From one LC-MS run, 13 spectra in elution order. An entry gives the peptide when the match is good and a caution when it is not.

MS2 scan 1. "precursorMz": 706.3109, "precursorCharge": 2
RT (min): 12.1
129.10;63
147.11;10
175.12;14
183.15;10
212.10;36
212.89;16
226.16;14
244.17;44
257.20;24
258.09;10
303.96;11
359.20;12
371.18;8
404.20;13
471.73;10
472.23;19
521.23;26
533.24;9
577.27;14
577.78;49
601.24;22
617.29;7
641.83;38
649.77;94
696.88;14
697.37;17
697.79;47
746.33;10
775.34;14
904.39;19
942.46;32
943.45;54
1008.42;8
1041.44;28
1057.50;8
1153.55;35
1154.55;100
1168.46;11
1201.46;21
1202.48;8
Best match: LPC[Carbamidomethyl]HENREC[Carbamidomethyl]S[Dehydrated]K
Match confidence: tentative, 45%
Other possibilities: LPC[Carbamidomethyl]HENRE[Dehydrated]C[Carbamidomethyl]SK (tentative, 40%)
Positional isomers that this scan does not fully resolve.
Annotation for the first candidate: 129.10 = y1-H2O, 147.11 = y1, 183.15 = a2, 371.18 = b3, 521.23 = y8++, 601.24 = y9++, 649.77 = y10++, 697.79 = prec-NH3++, 775.34 = y6, 904.39 = y7, 1041.44 = y8, 1201.46 = y9

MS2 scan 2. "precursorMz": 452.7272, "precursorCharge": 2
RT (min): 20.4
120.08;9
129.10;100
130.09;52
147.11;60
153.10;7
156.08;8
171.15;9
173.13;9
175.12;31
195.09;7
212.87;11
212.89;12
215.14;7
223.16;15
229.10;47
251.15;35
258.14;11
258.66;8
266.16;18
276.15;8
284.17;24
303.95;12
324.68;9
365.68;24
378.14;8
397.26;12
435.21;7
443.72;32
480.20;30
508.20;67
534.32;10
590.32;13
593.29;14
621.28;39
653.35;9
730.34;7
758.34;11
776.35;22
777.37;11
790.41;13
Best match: C[Pyro-carbamidomethyl]INHLHK
Match confidence: leaning, 75%
Annotation: 129.10 = y1-H2O, 130.09 = y1-NH3, 147.11 = y1, 223.16 = internal HL-CO, 229.10 = a2, 251.15 = internal HL, 266.16 = y2-H2O, 284.17 = y2, 324.68 = y5++, 397.26 = y3, 443.72 = prec-H2O++, 480.20 = a4, 508.20 = b4, 534.32 = y4, 593.29 = a5, 621.28 = b5, 730.34 = a6, 758.34 = b6

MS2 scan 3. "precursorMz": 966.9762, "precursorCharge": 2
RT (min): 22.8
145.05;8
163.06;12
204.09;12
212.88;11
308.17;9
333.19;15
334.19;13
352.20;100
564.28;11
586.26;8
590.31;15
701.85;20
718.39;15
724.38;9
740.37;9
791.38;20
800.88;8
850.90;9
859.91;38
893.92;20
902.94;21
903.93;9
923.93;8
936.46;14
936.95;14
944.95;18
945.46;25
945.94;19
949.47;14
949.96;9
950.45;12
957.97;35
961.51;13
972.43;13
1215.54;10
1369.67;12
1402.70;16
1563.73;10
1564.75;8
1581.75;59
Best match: none found

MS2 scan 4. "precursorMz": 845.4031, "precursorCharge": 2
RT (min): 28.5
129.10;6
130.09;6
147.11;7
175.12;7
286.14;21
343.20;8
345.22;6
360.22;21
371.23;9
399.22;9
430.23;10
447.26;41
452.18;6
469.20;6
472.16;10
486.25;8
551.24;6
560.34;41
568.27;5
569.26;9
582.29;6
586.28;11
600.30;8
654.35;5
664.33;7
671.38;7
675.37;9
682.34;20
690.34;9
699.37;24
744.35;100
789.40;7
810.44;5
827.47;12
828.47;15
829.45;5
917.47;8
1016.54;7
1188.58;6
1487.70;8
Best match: TTPN[Deamidated]SGDVQVTEDAVR
Match confidence: fairly confident, 95%
Annotation: 175.12 = y1, 286.14 = internal DAV, 345.22 = y3, 472.16 = internal PN[Deamidated]SGD, 586.28 = y11-NH3++, 690.34 = y6, 744.35 = y14++, 917.47 = y8, 1016.54 = y9, 1188.58 = y11, 1487.70 = y14

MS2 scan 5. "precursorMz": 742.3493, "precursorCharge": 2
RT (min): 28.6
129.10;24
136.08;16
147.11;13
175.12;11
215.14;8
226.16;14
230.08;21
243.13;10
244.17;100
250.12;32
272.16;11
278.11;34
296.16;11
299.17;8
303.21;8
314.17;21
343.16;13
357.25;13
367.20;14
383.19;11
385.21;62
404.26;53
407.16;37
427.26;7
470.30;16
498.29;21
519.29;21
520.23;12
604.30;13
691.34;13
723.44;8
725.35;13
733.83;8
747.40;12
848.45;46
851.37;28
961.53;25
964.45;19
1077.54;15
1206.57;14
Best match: NYELLC[Carbamidomethyl]GDN[Deamidated]TRK
Match confidence: confident, 99%
Annotation: 129.10 = y1-H2O, 136.08 = imm(Y), 147.11 = y1, 250.12 = a2, 278.11 = b2, 303.21 = y2, 404.26 = y3, 407.16 = b3, 519.29 = y4, 691.34 = y6, 733.83 = prec-NH3++, 851.37 = y7, 964.45 = y8, 1077.54 = y9, 1206.57 = y10

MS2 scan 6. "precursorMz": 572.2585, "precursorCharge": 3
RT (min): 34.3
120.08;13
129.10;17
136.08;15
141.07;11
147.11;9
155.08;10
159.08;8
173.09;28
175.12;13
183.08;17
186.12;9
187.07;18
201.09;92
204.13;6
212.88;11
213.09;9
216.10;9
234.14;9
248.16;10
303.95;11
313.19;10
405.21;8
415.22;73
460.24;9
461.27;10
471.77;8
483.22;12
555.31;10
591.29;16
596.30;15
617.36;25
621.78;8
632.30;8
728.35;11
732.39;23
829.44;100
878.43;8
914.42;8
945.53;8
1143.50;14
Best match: ADATNVN[Deamidated]NWHWTER
Match confidence: tentative, 50%
Other possibilities: ADATNVNN[Deamidated]WHWTER (tentative, 40%)
Positional isomers that this scan does not fully resolve.
Annotation for the first candidate: 159.08 = a2, 175.12 = y1, 187.07 = b2, 405.21 = y3, 591.29 = y4, 621.78 = y9++, 728.35 = y5, 914.42 = y6, 1143.50 = y8

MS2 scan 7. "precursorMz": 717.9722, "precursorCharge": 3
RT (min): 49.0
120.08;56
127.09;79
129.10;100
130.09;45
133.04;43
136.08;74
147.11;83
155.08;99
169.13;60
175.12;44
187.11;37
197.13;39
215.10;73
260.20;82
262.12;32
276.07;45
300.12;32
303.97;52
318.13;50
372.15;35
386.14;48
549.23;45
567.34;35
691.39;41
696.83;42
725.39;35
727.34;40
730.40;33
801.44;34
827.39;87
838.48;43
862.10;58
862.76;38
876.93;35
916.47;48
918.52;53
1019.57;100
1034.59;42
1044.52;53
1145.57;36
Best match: C[Pyro-carbamidomethyl]ELC[Carbamidomethyl]DVSC[Carbamidomethyl]TGADAYAAHIR
Match confidence: leaning, 70%
Annotation: 133.04 = imm(C(cam)), 136.08 = imm(Y), 175.12 = y1, 386.14 = b3, 567.34 = y5, 696.83 = y13++, 730.40 = y6, 801.44 = y7, 916.47 = y8, 1044.52 = y10, 1145.57 = y11

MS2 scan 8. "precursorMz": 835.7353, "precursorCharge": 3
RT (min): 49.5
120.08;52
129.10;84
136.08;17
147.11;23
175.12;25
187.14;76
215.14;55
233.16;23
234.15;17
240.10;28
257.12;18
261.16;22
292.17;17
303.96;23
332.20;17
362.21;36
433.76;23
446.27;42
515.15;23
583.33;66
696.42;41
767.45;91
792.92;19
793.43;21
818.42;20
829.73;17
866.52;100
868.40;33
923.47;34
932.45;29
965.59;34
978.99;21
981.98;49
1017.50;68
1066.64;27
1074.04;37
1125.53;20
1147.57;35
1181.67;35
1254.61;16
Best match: QQN[Deamidated]C[Carbamidomethyl]QGGFSSTQDTVVALHALSR
Match confidence: fairly confident, 90%
Other possibilities: QQNC[Carbamidomethyl]QGGFSSTQDTVVALHALSR as its M+1 isotope (doubtful, 5%)
The extra dalton could be deamidation or an isotope peak.
Annotation for the first candidate: 120.08 = imm(F), 175.12 = y1, 240.10 = b2-NH3, 257.12 = b2, 292.17 = y5++, 433.76 = y8++, 446.27 = y4, 515.15 = b4-NH3, 583.33 = y5, 696.42 = y6, 767.45 = y7, 792.92 = y15++, 829.73 = prec-H2O+++, 866.52 = y8, 923.47 = y18++, 965.59 = y9, 978.99 = y19-NH3++, 1066.64 = y10, 1181.67 = y11

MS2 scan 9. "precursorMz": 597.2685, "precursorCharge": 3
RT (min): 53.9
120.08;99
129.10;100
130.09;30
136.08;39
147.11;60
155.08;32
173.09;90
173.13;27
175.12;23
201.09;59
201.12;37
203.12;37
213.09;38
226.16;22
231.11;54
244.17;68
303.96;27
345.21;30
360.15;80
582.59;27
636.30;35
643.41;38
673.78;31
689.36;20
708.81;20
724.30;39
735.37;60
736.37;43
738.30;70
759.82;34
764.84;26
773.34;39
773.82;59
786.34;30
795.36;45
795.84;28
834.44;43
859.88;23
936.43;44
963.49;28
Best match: AEEYEFLTPVEEAPK and a calcium ion in place of two protons (+37.947 Da), position not fixed by the fragments
Match confidence: tentative, 40%
Annotation: 120.08 = imm(F), 129.10 = y1-H2O, 130.09 = y1-NH3, 136.08 = imm(Y), 147.11 = y1, 173.09 = a2, 201.09 = b2, 226.16 = y2-H2O, 244.17 = y2, 786.34 = y13-H2O++, 795.36 = y13++, 859.88 = y14++

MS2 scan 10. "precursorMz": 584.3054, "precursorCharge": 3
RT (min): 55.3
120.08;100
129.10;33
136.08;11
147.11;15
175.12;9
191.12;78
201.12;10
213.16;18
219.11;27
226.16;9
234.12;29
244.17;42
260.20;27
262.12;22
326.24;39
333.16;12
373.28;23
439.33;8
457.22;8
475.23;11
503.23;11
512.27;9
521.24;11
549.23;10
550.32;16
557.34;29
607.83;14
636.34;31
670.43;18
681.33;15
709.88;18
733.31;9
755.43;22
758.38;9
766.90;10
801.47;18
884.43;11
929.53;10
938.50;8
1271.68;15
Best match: AFNFGN[Deamidated]GLQMLGQKPK
Match confidence: confident, 99%
Annotation: 120.08 = imm(F), 129.10 = y1-H2O, 147.11 = y1, 191.12 = a2, 219.11 = b2, 226.16 = y2-H2O, 234.12 = internal FN-CO, 244.17 = y2, 262.12 = internal FN, 333.16 = b3, 550.32 = y10++, 557.34 = y5, 607.83 = y11++, 636.34 = y12++, 670.43 = y6, 709.88 = y13++, 758.38 = y14-NH3++, 766.90 = y14++, 801.47 = y7, 929.53 = y8, 1271.68 = y12

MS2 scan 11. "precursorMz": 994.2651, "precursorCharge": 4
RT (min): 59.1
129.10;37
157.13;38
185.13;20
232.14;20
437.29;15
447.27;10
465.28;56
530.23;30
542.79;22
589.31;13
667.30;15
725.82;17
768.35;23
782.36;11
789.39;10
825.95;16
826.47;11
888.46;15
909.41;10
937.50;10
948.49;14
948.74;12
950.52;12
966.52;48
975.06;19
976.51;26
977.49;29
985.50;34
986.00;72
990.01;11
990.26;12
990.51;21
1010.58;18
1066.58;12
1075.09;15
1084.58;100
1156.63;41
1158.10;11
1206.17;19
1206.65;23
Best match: AISNNEADAVTLDGGLVYEAGLKPNNLKPVVAEFHGTK plus a sodium ion in place of a proton (+21.982 Da), site not determined
Match confidence: tentative, 40%
Annotation: 129.10 = y1-H2O, 157.13 = a2, 185.13 = b2, 542.79 = y10++, 589.31 = y5, 789.39 = y7, 825.95 = y15++, 888.46 = y8, 975.06 = y18++, 976.51 = y37++++, 990.01 = prec-NH3++++, 990.26 = prec-NH3++++ 13C, 990.51 = prec-NH3++++ 13C2, 1010.58 = y19++, 1066.58 = y10-H2O, 1075.09 = y20++, 1084.58 = y10, 1156.63 = y21++, 1206.17 = y22++

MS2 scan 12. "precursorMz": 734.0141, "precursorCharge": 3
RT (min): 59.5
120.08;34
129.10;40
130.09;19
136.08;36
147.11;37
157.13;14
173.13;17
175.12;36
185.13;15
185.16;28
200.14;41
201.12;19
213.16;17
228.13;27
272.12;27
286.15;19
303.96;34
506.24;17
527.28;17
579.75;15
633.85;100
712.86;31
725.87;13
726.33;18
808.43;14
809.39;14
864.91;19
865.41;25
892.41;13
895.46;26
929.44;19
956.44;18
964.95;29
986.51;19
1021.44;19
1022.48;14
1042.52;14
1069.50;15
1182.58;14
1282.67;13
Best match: GDVAEGDLIEHFSQFGTVEK + a sodium ion in place of a proton (+21.982 Da) (site open)
Match confidence: tentative, 40%
Annotation: 120.08 = imm(F), 129.10 = y1-H2O, 130.09 = y1-NH3, 147.11 = y1, 272.12 = b3, 579.75 = b11++, 808.43 = y7, 864.91 = y15++, 865.41 = y15++ 13C, 895.46 = y8, 929.44 = y16++, 956.44 = y17-NH3++, 964.95 = y17++, 1021.44 = b10, 1042.52 = y9

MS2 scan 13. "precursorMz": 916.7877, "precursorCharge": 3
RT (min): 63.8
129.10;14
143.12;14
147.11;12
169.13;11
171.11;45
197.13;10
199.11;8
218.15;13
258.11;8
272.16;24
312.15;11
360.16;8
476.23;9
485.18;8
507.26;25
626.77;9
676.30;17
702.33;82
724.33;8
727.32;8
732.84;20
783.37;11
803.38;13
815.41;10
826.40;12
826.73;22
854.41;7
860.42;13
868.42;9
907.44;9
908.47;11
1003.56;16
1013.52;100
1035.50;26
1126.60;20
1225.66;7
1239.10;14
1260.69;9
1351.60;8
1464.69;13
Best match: VATPVDWKDGDSVMVLPTIPEEEAK with a sodium ion in place of a proton (+21.982 Da); the site is not settled
Match confidence: tentative, 40%
Annotation: 129.10 = y1-H2O, 143.12 = a2, 147.11 = y1, 169.13 = internal PV-CO, 171.11 = b2, 197.13 = internal PV, 199.11 = internal TP, 218.15 = y2, 272.16 = b3, 312.15 = internal PVD, 476.23 = y4, 485.18 = internal PEEE, 507.26 = y9++, 702.33 = y6, 815.41 = y7, 826.40 = y22+++, 826.73 = y22+++ 13C, 868.42 = b16++, 1013.52 = y9, 1126.60 = y10, 1225.66 = y11, 1239.10 = y22++

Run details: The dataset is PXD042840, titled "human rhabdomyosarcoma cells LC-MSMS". The biological material was derived from Homo sapiens. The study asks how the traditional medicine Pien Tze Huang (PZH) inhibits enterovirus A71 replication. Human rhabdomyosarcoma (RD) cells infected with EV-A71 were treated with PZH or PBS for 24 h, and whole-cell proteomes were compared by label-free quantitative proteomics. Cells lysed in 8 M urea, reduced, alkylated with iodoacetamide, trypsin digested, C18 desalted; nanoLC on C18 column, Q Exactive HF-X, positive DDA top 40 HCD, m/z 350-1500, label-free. Sample details: strain: RD cell line; EV-A71 strain H; material: cells; medium: DMEM with 2% FBS; treatment: EV-A71 infection + vehicle (PBS); dose: MOI 0.01; time: 24 h. Enzymatic digestion was performed using trypsin. Precursors were fragmented using HCD.